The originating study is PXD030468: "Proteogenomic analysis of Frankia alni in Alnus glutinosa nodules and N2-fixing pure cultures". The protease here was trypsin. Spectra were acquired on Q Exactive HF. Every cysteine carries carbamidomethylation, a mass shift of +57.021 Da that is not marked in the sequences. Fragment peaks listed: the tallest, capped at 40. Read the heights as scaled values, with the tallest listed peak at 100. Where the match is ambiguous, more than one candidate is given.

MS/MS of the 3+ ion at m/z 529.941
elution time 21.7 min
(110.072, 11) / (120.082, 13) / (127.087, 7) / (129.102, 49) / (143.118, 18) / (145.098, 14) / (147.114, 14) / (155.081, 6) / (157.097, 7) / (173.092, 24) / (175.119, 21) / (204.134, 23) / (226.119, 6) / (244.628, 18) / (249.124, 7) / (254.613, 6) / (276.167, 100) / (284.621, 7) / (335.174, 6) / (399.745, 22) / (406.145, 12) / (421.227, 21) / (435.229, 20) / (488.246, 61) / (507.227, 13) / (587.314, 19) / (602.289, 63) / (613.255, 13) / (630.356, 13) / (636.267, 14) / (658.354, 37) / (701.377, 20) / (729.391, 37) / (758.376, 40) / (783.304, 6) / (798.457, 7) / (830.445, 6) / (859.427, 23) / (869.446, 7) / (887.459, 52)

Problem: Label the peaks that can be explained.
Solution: 175.119 y1, 276.167 y2, 488.246 y4, 244.628 y4^2, 602.289 y5, 758.376 y7, 859.427 y8, 587.314 b5, 658.354 b6, 729.391 b7, 830.445 b8, 887.459 b9, 869.446 b9-18, 435.229 b9-18^2, 630.356 a6, 129.102 int(GV-28), 145.098 int(AT-28), 155.081 int(AT-18), 157.097 int(GV), 173.092 int(AT)

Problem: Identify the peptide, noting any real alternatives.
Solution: SRETLAATGVNPDTR
Estimated probability: 99%

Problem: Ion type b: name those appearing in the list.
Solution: b5, b6, b7, b8 and b9.

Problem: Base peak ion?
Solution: The identity of the m/z 276.167 peak is y2: the last 2 residues (TR), charge 1+.

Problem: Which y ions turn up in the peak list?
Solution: y1, y2, y4, y5, y7 and y8.

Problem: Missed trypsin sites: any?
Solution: The sequence shows 1: after R2.